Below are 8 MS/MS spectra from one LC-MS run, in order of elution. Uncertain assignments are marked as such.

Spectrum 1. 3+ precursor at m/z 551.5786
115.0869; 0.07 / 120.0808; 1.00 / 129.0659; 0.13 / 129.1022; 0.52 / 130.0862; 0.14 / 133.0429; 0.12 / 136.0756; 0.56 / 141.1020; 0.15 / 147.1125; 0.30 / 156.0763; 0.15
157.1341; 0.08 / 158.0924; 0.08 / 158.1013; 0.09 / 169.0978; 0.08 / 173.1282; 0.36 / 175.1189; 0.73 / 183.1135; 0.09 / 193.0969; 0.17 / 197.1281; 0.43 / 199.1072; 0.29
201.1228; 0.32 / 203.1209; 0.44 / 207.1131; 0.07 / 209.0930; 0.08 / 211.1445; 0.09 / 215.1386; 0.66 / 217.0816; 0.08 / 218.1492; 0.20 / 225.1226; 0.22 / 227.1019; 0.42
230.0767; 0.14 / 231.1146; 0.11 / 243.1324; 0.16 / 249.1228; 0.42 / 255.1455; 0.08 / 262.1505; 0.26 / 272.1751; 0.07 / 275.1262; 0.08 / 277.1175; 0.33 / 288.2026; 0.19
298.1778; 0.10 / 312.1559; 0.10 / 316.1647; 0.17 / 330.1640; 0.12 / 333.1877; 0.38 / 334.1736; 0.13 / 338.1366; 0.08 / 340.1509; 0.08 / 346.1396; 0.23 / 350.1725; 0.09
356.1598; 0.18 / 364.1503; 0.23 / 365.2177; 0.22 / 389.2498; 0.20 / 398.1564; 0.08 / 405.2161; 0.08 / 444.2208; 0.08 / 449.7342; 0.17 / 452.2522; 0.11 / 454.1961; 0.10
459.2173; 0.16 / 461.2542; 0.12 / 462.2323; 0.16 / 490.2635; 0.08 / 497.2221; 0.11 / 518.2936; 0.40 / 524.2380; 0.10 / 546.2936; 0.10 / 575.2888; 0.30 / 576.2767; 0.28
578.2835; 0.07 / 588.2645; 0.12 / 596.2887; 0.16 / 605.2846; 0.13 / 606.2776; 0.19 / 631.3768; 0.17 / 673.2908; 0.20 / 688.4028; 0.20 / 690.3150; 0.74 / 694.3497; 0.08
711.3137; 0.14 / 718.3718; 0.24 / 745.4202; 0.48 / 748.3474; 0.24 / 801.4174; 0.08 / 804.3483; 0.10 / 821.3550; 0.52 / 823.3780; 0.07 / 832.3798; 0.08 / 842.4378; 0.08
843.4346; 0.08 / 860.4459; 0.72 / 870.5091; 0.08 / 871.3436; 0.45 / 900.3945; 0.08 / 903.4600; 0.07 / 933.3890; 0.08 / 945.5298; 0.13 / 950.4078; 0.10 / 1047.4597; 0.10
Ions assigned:
ion	m/z
y1	175.1189
y2	262.1505
y3	333.1877
y4	462.2323
y5	576.2767
y6	690.3150
y7	821.3550
y8	950.4078
y9	1047.4597
y9++	524.2380
b2	277.1175
b3	364.1503
b5	606.2776
b7	832.3798
y1-NH3	158.0924
y3-NH3	316.1647
y4-H2O	444.2208
y6-NH3	673.2908
y8-NH3	933.3890
b3-H2O	346.1396
b4-H2O	459.2173
b5-H2O	588.2645
a2	249.1228
a5	578.2835
ESL-H2O internal	312.1559
ESL internal	330.1640
immonium F	120.0808
Best match: FESLEPEMNNQ[Deamidated]ASR (likely, 75%); or FESLEPEMNN[Deamidated]QASR (unlikely, 15%); or FESLEPEMN[Deamidated]NQASR (unlikely, 10%)
The doubt is over which residue is modified.

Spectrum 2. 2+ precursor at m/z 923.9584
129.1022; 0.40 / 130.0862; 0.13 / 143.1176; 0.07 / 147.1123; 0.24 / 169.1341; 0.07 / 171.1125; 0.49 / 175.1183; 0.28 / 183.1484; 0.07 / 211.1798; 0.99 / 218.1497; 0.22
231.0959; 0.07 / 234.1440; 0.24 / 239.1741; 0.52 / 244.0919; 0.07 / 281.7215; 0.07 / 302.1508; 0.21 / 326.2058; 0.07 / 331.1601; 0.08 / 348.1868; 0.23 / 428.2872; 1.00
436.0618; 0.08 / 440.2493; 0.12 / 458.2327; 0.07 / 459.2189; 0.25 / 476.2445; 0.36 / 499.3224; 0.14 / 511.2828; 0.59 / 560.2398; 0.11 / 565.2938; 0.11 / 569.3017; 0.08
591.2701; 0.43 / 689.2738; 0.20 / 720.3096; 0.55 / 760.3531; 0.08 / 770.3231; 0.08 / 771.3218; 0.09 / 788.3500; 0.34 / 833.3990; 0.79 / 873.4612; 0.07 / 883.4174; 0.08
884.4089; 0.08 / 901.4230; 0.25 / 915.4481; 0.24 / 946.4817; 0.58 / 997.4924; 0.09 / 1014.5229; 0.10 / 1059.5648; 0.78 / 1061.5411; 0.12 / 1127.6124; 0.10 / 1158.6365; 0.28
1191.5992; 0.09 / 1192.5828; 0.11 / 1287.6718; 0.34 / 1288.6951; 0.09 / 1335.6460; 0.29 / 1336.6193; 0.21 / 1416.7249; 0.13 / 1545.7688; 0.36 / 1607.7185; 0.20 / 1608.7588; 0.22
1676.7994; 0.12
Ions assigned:
ion	m/z
y1	147.1123
y2	234.1440
y3	348.1868
y4	476.2445
y5	591.2701
y6	720.3096
y7	833.3990
y8	946.4817
y9	1059.5648
y10	1158.6365
y11	1287.6718
y12	1416.7249
y13	1545.7688
y14	1676.7994
b1	171.1125
b2	302.1508
b4	560.2398
b5	689.2738
b6	788.3500
b7	901.4230
b8	1014.5229
b9	1127.6124
y1-H2O	129.1022
y1-NH3	130.0862
y3-NH3	331.1601
y4-H2O	458.2327
y4-NH3	459.2189
b6-NH3	771.3218
b7-H2O	883.4174
b7-NH3	884.4089
b8-NH3	997.4924
a1	143.1176
a6	760.3531
prec-NH3++	915.4481
DQ internal	244.0919
Best match: [Acetyl]-KMEEEVLLLEDQNSK (probable, 90%)
Calculated monoisotopic mass: 1845.9030 Da | Mass error: -0.4 ppm

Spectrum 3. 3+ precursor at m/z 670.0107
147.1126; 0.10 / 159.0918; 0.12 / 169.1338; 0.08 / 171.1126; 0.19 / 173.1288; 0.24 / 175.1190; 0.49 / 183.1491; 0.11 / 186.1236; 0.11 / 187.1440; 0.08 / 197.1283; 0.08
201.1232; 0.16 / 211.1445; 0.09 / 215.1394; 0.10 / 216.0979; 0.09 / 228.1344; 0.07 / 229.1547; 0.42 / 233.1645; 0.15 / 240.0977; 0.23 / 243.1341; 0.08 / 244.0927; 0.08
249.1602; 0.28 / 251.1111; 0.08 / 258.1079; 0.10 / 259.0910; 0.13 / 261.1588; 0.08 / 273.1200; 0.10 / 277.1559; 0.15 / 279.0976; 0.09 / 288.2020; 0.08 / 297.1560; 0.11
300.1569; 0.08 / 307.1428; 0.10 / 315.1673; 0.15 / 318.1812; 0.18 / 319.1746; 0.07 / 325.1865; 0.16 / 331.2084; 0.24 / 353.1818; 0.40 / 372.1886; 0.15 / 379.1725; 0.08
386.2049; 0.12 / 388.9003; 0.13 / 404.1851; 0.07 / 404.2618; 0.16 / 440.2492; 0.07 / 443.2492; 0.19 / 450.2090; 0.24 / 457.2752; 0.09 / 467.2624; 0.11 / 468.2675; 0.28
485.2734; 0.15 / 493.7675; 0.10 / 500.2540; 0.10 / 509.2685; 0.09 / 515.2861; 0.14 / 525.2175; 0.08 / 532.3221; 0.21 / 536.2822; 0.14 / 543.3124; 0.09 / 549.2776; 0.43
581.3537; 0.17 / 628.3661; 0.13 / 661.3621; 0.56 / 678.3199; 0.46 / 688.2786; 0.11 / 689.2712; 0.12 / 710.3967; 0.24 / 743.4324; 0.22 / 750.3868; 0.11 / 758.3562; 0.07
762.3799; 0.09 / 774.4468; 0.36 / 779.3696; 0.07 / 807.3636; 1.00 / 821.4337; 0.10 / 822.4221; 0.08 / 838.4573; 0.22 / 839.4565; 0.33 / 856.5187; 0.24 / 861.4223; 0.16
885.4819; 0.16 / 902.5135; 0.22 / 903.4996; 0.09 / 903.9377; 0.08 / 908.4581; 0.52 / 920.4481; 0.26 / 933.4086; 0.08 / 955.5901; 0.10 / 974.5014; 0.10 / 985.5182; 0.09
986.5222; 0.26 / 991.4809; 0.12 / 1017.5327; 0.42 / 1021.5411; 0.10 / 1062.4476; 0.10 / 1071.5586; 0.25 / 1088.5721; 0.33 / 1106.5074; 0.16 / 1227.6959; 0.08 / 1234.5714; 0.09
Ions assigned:
ion	m/z
y1	175.1190
y3	404.2618
y4	532.3221
y5	661.3621
y6	774.4468
y7	902.5135
y8	1017.5327
y8++	509.2685
y9	1088.5721
b2	251.1111
b3	379.1725
b4	450.2090
b5	549.2776
b6	678.3199
b7	807.3636
b7++	404.1851
b8	920.4481
b9	991.4809
b10	1106.5074
b11	1234.5714
y7-NH3	885.4819
a7	779.3696
AV internal	171.1126
EL-CO internal	215.1394
SQ internal	216.0979
EQ-H2O internal	240.0977
EL internal	243.1341
DQ internal	244.0927
EQ internal	258.1079
EE internal	259.0910
AVE internal	300.1569
SQAV internal	386.2049
Best match: [Delta:H(2)C(2)]-HSQAVEELADQLEQTKR (possible, 45%)

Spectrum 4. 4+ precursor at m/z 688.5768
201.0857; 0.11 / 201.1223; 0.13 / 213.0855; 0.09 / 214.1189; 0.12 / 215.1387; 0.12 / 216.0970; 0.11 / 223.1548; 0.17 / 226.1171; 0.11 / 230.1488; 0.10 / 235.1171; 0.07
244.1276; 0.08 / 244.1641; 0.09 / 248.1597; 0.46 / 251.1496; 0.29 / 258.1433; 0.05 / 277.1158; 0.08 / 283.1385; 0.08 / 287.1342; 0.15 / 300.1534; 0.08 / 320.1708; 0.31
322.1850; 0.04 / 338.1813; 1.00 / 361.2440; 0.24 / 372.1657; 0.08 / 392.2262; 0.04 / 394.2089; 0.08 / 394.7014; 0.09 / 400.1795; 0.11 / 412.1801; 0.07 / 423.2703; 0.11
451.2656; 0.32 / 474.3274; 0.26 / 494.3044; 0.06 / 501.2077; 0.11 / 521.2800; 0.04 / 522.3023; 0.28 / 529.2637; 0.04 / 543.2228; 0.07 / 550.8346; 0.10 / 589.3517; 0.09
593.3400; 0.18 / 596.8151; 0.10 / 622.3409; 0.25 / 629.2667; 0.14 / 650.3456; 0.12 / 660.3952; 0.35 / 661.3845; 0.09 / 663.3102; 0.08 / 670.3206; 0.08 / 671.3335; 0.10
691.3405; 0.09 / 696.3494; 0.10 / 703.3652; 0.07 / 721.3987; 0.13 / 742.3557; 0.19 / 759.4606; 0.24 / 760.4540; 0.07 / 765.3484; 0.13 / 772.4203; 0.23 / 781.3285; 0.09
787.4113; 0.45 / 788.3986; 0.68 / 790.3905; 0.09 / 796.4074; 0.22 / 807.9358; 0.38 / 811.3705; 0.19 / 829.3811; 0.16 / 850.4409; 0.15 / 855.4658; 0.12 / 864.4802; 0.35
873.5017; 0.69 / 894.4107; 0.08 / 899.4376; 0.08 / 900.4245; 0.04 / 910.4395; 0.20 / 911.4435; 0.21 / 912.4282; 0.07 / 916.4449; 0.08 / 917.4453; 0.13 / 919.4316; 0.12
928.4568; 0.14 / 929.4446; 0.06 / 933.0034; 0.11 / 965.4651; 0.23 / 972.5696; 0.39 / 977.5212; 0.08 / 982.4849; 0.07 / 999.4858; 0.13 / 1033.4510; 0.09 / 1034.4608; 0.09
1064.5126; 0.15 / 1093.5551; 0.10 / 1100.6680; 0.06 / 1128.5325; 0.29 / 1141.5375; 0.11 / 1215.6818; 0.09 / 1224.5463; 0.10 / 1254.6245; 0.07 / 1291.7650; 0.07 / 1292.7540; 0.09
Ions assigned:
ion	m/z
y6	691.3405
y7	788.3986
y7++	394.7014
y8	917.4453
y9	1064.5126
y10	1224.5463
y16++	912.4282
b3	372.1657
b4	501.2077
b5	629.2667
b6	742.3557
b7	829.3811
b8	928.4568
b9	999.4858
b10	1128.5325
y8-H2O	899.4376
y8-NH3	900.4245
b7-H2O	811.3705
b8-H2O	910.4395
b8-NH3	911.4435
b12-NH3++	663.3102
SVA internal	258.1433
TNA internal	287.1342
VAE internal	300.1534
PAN[Deamidated]Q internal	412.1801
PAN[Deamidated]QM internal	543.2228
Best match: AYHEQLSVAEITNAC[Carbamidomethyl]FEPAN[Deamidated]QMVK (possible, 55%); or AYHEQLSVAEITNAC[Carbamidomethyl]FEPANQ[Deamidated]MVK (possible, 40%)
The doubt is over which residue is modified.

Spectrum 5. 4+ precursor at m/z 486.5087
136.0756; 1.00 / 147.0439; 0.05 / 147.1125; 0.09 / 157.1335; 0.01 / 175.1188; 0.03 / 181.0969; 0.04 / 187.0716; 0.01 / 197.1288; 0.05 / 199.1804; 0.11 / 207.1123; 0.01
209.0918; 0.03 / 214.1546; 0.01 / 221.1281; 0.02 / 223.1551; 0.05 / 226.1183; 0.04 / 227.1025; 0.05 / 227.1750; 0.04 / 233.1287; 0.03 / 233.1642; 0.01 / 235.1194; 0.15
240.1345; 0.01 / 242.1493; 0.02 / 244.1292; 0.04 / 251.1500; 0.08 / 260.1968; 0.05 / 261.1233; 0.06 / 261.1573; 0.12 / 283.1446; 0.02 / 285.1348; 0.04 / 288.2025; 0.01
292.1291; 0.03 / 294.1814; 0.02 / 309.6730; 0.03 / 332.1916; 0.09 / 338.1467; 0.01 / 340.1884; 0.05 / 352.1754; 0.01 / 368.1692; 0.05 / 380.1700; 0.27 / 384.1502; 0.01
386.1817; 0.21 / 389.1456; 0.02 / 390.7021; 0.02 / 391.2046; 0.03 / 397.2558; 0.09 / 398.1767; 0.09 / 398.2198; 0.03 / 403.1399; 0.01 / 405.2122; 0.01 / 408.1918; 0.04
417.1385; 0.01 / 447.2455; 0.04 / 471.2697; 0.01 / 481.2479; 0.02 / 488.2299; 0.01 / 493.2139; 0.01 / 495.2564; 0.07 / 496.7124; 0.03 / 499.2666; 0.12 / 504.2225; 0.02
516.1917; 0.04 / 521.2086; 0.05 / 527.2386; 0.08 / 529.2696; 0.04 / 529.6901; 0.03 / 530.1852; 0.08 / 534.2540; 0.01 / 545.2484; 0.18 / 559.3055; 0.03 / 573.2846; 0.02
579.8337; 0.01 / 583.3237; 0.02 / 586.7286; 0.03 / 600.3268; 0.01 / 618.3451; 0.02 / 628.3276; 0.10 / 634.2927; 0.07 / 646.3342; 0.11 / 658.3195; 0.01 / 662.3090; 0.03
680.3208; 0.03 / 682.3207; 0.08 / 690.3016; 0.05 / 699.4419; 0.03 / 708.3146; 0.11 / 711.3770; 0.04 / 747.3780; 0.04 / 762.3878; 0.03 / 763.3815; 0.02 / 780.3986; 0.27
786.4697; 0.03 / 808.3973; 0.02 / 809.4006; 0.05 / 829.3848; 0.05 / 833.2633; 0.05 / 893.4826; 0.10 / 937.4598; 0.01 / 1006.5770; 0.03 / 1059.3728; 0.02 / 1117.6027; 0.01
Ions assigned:
ion	m/z
y1	147.1125
y2	260.1968
y3	397.2558
y5	583.3237
y7	711.3770
y8	780.3986
y8++	390.7021
y9	893.4826
y9++	447.2455
y10	1006.5770
b3	386.1817
b4	499.2666
b5	646.3342
b6	809.4006
b7	937.4598
y8-H2O	762.3878
y11-NH3	1117.6027
y11-NH3++	559.3055
b3-H2O	368.1692
b5-H2O	628.3276
a2	221.1281
a4	471.2697
GE internal	187.0716
LL-CO internal	199.1804
QL-CO internal	214.1546
HI-CO internal	223.1551
LL internal	227.1750
IF-CO internal	233.1642
LS[Dehydrated]G internal	240.1345
QL internal	242.1493
HI internal	251.1500
IF internal	261.1573
FH internal	285.1348
YQ internal	292.1291
FHI internal	398.2198
YQL internal	405.2122
immonium Y	136.0756
Best match: TFHIFYQLLS[Dehydrated]GAGEHLK (probable, 90%)
Calculated monoisotopic mass: 1942.0101 Da | Mass error: -2.3 ppm

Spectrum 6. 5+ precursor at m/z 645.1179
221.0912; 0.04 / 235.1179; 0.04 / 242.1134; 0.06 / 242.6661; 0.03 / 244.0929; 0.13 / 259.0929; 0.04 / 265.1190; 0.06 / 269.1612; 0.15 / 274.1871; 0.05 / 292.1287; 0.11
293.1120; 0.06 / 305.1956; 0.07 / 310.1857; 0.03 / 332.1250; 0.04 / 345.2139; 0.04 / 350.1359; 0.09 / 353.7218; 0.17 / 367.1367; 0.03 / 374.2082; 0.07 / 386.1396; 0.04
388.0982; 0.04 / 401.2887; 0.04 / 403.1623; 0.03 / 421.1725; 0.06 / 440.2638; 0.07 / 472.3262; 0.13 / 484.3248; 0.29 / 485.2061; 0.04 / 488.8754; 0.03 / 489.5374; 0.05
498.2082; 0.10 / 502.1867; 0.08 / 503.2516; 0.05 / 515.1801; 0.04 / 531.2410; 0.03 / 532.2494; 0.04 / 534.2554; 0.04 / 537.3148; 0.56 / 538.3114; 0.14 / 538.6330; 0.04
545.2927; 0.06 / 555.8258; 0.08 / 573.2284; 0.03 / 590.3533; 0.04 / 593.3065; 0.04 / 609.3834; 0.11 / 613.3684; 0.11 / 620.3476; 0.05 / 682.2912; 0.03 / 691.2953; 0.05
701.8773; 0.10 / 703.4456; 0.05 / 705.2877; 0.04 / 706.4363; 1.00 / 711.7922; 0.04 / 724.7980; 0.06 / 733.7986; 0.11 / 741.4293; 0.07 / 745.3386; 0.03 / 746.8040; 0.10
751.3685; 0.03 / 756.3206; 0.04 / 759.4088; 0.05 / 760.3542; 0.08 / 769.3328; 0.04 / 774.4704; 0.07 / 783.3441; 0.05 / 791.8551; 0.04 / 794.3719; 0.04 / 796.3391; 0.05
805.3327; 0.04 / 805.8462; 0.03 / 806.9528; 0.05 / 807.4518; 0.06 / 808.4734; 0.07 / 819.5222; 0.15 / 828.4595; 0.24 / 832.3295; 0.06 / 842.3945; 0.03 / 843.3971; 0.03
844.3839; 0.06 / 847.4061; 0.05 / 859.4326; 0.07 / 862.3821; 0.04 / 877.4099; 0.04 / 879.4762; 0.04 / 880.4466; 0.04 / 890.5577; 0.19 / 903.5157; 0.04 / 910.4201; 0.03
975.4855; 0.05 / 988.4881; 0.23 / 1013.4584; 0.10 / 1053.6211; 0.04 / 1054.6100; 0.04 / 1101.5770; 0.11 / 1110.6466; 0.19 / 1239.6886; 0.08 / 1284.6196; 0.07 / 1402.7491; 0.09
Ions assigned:
ion	m/z
y3	401.2887
y4	472.3262
y5	609.3834
y5++	305.1956
y6	706.4363
y6++	353.7218
y7	819.5222
y8	890.5577
y9	1053.6211
y10	1110.6466
y10++	555.8258
y11	1239.6886
y11++	620.3476
y12	1402.7491
y12++	701.8773
y14++	806.9528
b14++	705.2877
b18++	910.4201
b3-H2O	242.1134
b9-H2O	844.3839
b15-H2O++	746.8040
b16-H2O++	796.3391
GYA internal	292.1287
YEG-H2O internal	332.1250
YEG internal	350.1359
PIY internal	374.2082
EGYA internal	421.1725
PIYE internal	503.2516
y14++ M+1	807.4518
Best match: TTGIVMDSGDGVTHTVPIYEGYALPHAILR, carrying a calcium ion in place of two protons (+37.947 Da) at an undetermined site (possible, 40%)

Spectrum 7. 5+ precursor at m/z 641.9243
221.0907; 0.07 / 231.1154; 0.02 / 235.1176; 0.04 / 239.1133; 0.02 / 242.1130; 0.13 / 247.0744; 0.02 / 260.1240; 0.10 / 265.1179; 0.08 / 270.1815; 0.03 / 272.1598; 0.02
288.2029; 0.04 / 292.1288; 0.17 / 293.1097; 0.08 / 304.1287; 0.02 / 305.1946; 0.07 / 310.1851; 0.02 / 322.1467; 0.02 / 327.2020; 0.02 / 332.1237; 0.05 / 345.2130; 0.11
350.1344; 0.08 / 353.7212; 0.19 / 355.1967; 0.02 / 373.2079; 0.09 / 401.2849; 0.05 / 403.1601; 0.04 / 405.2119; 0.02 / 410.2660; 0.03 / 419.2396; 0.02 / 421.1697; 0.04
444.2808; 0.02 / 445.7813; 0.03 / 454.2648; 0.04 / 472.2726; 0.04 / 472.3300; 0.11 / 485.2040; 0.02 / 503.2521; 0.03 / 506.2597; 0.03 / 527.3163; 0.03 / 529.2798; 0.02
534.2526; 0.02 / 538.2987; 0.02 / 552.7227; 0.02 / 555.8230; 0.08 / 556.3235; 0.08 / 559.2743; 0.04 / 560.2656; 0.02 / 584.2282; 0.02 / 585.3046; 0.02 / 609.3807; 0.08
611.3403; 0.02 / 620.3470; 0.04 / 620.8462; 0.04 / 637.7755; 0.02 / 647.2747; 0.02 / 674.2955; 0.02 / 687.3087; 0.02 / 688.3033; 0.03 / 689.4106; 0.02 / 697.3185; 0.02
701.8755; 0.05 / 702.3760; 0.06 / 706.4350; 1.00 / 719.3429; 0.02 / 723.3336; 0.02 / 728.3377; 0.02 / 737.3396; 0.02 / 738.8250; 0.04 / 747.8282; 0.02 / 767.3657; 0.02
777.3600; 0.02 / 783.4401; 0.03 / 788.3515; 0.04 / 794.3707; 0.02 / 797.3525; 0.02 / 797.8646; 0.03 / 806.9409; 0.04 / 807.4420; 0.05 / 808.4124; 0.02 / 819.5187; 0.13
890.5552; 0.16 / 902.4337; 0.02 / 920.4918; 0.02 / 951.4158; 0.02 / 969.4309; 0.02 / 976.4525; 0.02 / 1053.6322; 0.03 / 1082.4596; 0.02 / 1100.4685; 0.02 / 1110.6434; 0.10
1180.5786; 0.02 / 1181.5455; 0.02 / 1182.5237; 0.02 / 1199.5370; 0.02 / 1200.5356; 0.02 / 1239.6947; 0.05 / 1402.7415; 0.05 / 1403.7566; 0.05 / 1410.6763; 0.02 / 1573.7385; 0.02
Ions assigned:
ion	m/z
y2	288.2029
y3	401.2849
y4	472.3300
y5	609.3807
y5++	305.1946
y6	706.4350
y6++	353.7212
y7	819.5187
y7++	410.2660
y8	890.5552
y8++	445.7813
y9	1053.6322
y9++	527.3163
y10	1110.6434
y10++	555.8230
y11	1239.6947
y11++	620.3470
y12	1402.7415
y12++	701.8755
y14++	806.9409
y14+++	538.2987
b3	260.1240
b4	373.2079
b5	472.2726
b15++	747.8282
b16++	797.3525
b18++	902.4337
y6-NH3	689.4106
y6-NH3++	345.2130
y11-H2O++	611.3403
b3-H2O	242.1130
b4-H2O	355.1967
b5-H2O	454.2648
b6-H2O	585.3046
b14-H2O++	688.3033
b15-H2O++	738.8250
b16-H2O++	788.3515
a5	444.2808
GY internal	221.0907
VM internal	231.1154
PH internal	235.1176
TH internal	239.1133
MD internal	247.0744
GIV internal	270.1815
TGI internal	272.1598
GYA internal	292.1288
YEG-H2O internal	332.1237
YEG internal	350.1344
GYAL internal	405.2119
ALPH internal	419.2396
EGYA internal	421.1697
PIYE internal	503.2521
PIYEGY internal	723.3336
y10++ M+1	556.3235
y11++ M+1	620.8462
y12++ M+1	702.3760
y14++ M+1	807.4420
y12 M+1	1403.7566
Best match: TTGIVMDSGDGVTHTVPIYEGYALPHAILR + a sodium ion in place of a proton (+21.982 Da) (site open) (probable, 90%)

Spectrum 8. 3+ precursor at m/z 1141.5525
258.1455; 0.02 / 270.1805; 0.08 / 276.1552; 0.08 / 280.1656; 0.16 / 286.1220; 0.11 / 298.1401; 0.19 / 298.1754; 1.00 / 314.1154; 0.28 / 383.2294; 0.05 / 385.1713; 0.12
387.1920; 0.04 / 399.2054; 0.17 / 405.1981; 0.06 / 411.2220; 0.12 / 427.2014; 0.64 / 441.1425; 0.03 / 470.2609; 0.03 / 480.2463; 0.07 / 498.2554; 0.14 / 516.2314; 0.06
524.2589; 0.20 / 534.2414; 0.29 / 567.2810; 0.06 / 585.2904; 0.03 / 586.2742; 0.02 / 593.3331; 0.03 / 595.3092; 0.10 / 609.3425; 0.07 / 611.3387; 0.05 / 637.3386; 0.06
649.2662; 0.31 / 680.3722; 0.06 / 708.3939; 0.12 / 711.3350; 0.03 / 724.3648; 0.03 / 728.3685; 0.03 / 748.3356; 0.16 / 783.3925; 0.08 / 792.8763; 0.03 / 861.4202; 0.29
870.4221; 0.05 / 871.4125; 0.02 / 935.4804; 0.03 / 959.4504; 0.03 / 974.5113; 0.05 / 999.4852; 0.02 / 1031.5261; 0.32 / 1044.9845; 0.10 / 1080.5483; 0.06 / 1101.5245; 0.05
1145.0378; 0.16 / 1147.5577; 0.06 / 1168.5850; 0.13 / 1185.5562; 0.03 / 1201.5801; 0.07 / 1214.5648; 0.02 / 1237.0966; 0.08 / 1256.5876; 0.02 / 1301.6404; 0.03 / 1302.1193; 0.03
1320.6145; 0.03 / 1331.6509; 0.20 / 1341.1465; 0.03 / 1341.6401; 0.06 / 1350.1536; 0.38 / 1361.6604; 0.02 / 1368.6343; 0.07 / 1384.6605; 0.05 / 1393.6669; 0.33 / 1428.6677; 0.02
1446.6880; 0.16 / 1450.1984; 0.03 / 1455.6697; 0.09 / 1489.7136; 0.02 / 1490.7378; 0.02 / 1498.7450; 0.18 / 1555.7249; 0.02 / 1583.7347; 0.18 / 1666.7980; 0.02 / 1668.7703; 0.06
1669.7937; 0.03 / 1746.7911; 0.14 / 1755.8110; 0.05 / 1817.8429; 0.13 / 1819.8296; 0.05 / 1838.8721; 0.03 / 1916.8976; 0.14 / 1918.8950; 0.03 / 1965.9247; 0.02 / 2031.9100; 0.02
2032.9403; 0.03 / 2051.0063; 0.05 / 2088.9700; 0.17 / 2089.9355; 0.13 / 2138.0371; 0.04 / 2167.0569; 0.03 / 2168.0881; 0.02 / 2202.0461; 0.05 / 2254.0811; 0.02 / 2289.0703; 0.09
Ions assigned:
ion	m/z
y2	276.1552
y3	405.1981
y4	534.2414
y5	649.2662
y6	748.3356
y7	861.4202
y8	974.5113
y9	1031.5261
y10	1168.5850
y11	1331.6509
y12	1446.6880
y13	1583.7347
y14	1746.7911
y15	1817.8429
y16	1916.8976
y17	2031.9100
y18	2088.9700
y18++	1044.9845
y19	2202.0461
y19++	1101.5245
y20	2289.0703
y20++	1145.0378
y21++	1201.5801
y22++	1237.0966
y23++	1301.6404
y24++	1350.1536
y25++	1393.6669
y26++	1450.1984
y27++	1498.7450
b3	314.1154
b4	427.2014
b5	524.2589
b6	637.3386
b7	724.3648
y2-H2O	258.1455
y3-H2O	387.1920
y4-H2O	516.2314
y12-H2O	1428.6677
y24-H2O++	1341.1465
y24-NH3++	1341.6401
y25-H2O++	1384.6605
y27-H2O++	1489.7136
a3	286.1220
a4	399.2054
a6	609.3425
PIS-H2O internal	280.1656
PEA internal	298.1401
PIS internal	298.1754
SPEA internal	385.1713
PEAL internal	411.2220
PEALS internal	498.2554
PISPEA internal	595.3092
PEALSL internal	611.3387
Best match: C[Pyro-carbamidomethyl]GLLPISPEALSLGDVAYHDYHGILVDEEEK (likely, 70%)

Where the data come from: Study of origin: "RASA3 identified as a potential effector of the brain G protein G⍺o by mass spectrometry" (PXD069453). In terms of species, the sample is from Mus musculus. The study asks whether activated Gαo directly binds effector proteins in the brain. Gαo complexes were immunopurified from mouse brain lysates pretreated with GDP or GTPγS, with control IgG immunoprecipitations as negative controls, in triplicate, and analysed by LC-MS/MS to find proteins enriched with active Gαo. Recorded for this sample: material: whole brain lysate immunoprecipitate; treatment: anti-Gαo IP, GTPγS; dose: 100 µM nucleotide; extract: gel plug in-gel tryptic digest. Digestion enzyme: trypsin. Data acquired on Q Exactive Plus.